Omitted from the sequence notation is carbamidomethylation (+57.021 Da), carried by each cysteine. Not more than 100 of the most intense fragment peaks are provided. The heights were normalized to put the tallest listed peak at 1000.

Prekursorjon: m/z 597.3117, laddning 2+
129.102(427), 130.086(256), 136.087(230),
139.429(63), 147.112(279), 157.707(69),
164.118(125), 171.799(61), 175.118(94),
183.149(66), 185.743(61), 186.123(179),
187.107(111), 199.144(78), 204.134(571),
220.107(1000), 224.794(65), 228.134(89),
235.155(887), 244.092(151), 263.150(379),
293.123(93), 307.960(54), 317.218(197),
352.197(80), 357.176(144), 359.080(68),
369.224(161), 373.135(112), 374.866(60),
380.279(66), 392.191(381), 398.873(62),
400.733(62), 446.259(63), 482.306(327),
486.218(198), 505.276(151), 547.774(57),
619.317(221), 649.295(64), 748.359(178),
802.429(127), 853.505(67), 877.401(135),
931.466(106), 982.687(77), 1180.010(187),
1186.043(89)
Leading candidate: (+26)-VHELNEEIGK (probable, 90%)
Precursor error: +0.0 ppm; Matched intensity: 61%; Measured neutral mass: 1192.609 Da
Fragment matches:
ion	m/z
y1	147.11
y2	204.13
y3	317.22
y4	446.26
y7	802.43
y8	931.47
b2	263.15
b3	392.19
b4	505.28
b5	619.32
b6	748.36
b7	877.40
y1-H2O	129.10
y1-NH3	130.09
y2-H2O	186.12
y2-NH3	187.11
a2	235.16
internal LN	228.13
internal NE	244.09
internal ELN	357.18
internal NEE	373.14
internal ELNE	486.22

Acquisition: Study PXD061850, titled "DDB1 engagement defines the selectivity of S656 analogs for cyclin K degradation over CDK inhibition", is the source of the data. The specimen is from Homo sapiens. The sample: strain: OCI-AML5; material: cells. Protease used: trypsin. MS instrument: Q Exactive HF | fragmentation: HCD.